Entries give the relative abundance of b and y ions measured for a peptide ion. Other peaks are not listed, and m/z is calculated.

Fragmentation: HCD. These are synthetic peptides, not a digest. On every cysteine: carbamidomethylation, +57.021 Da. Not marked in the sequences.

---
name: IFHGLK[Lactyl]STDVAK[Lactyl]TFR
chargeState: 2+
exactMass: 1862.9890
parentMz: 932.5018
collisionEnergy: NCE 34
mz: [175.1190,261.1598,322.1874,398.2187,423.2350,455.2401,536.2771,568.3242,623.3511,648.8433,694.3882,733.8961,768.4403,793.4567,802.4255,855.4723,875.9598,908.4836,956.5200,1009.5313,1071.5469,1096.5634,1170.6154,1241.6525,1296.6794,1409.7634,1441.7686,1466.7849,1542.8163,1603.8439,1750.9122]
intensity: [9.30,1.45,3.37,42.19,8.36,21.79,0.61,14.07,5.62,0.97,10.21,0.54,12.05,29.39,79.74,2.34,8.72,10.27,0.60,19.17,4.73,63.53,2.11,2.07,53.76,27.69,1.65,100.00,0.51,8.92,0.29]
annotation: ["y1","b2","y2","b3","y3","b4","b9^2","b5","y4","y10^2","y5","y12^2","b6","y6","y13^2","b7","y14^2","y7","b8","y8","b9","y9","b10","b11","y10","y11","b12","y12","b13","y13","y14"]

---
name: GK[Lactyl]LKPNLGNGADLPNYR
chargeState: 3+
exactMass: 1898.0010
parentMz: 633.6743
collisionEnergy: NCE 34
mz: [175.1190,258.1448,275.1426,331.6847,338.1823,371.2289,412.2554,440.7662,452.2252,453.2274,497.7876,499.3239,526.2984,549.2780,596.3766,662.3621,700.8495,710.4196,764.8970,777.3890,821.4390,823.5036,848.4261,880.5251,905.4476,994.5680,1019.4905,1051.5895,1076.5120,1122.6266,1189.5961,1237.6536,1400.6917]
intensity: [14.10,41.99,8.91,1.19,3.76,15.27,1.77,1.95,7.02,0.97,2.54,0.90,7.53,100.00,0.97,55.37,4.17,11.58,2.59,58.35,0.80,7.45,10.62,9.69,21.74,2.75,11.90,2.37,9.72,0.67,2.01,4.56,1.77]
annotation: ["y1","b2","y4^2","y5^2","y2","b3","b7^2","b8^2","y3","y8^2","b9^2","b4","b10^2","y4","b5","y5","y13^2","b6","y14^2","y6","y15^2","b7","y7","b8","y8","b9","y9","b10","y10","b11","y11","b12","y13"]

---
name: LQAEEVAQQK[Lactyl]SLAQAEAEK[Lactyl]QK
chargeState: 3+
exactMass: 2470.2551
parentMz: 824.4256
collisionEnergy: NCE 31
mz: [147.1128,242.1499,275.1714,313.1870,338.1872,442.2296,475.2875,502.2564,599.3091,604.3301,642.8251,675.3672,737.8910,804.4098,875.4469,901.4681,998.9948,1003.5055,1015.5237,1074.5426,1187.6266,1274.6587]
intensity: [100.00,74.76,22.75,36.47,3.36,4.98,14.89,34.74,7.24,20.80,4.24,22.75,3.14,31.81,25.10,3.11,15.58,26.27,9.38,46.70,20.03,7.20]
annotation: ["y1","b2","y2","b3","y5^2","b4","y3","y8^2","b10^2","y4","b11^2","y5","y12^2","y6","y7","y15^2","b18^2","y8","y17^2","y9","y10","y11"]

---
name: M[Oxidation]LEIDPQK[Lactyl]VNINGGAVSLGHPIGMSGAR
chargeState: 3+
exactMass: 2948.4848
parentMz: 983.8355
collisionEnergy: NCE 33
mz: [175.1190,261.1267,261.1287,303.1775,390.1693,390.2096,503.2534,521.2501,578.2715,618.2803,641.3403,691.3556,733.8802,788.4083,790.9017,799.3981,843.3917,847.4438,904.4652,925.4672,953.9995,982.4887,984.5090,1054.0575,1095.5728,1166.6132,1182.6049,1281.6732,1352.6753,1352.7103,1409.7318,1466.7533,1580.7961,1597.7891,1693.8802,1807.9232,1906.9916]
intensity: [21.23,77.59,77.59,5.03,76.12,6.88,4.32,3.26,21.97,7.07,3.18,5.15,3.99,100.00,6.28,5.36,2.20,3.00,7.22,14.75,5.79,30.57,18.91,6.62,9.11,17.22,37.16,10.52,6.43,6.43,6.59,20.32,31.03,2.80,7.34,11.18,5.56]
annotation: ["y1","b2","y5^2","y3","b3","y4","b4","y5","y6","b5","y13^2","y7","y16^2","y8","y17^2","b14^2","b7","y18^2","y19^2","y9","y20^2","y10","b18^2","y21^2","y11","y23^2","y12","y13","b26^2","y14","y15","y16","y17","b14","y18","y19","y20"]

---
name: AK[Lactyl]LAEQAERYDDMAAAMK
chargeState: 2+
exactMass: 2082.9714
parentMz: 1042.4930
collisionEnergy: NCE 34
mz: [147.1128,272.1605,278.1533,349.1904,385.2445,491.2646,731.8441,832.8829,1347.6539,1462.6809,1735.7955]
intensity: [88.13,95.80,80.71,61.08,71.09,34.69,83.30,30.30,52.64,100.00,36.08]
annotation: ["y1","b2","y2","y3","b3","y5","b12^2","b14^2","b11","b12","b15"]

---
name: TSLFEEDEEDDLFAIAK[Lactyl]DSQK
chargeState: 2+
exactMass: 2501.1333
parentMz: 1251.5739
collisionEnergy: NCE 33
mz: [147.1128,189.0870,302.1711,362.2034,449.2395,477.2303,677.3464,748.3835,861.4677,932.5048,1079.5731,1192.6572,1422.7111,1551.7537]
intensity: [7.02,13.75,21.70,32.98,7.70,37.18,42.85,100.00,40.04,38.48,25.39,15.05,10.77,6.53]
annotation: ["y1","b2","b3","y3","b4","y4","y5","y6","y7","y8","y9","y10","y12","y13"]

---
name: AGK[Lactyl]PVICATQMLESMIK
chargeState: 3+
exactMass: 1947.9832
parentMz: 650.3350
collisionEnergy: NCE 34
mz: [129.0659,147.1128,260.1969,391.2374,478.2694,607.3120,720.3961,851.4365,910.9696]
intensity: [20.56,53.32,28.91,26.10,43.51,59.72,71.97,100.00,14.81]
annotation: ["b2","y1","y2","y3","y4","y5","y6","y7","y15^2"]

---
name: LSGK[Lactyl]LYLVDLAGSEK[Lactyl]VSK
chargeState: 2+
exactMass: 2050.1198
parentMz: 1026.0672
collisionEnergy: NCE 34
mz: [147.1128,201.1234,234.1448,258.1448,458.2609,533.3293,571.3450,662.3719,734.4083,749.4039,806.4254,877.4625,990.5466,1061.5878,1105.5735,1204.6420,1317.7261,1480.7893,1593.8734]
intensity: [23.49,32.32,26.07,48.10,85.69,24.13,23.55,16.81,23.61,16.44,54.88,100.00,31.13,17.25,83.50,72.66,50.49,52.73,18.20]
annotation: ["y1","b2","y2","b3","b4","y4","b5","y5","b6","y6","y7","y8","y9","b9","y10","y11","y12","y13","y14"]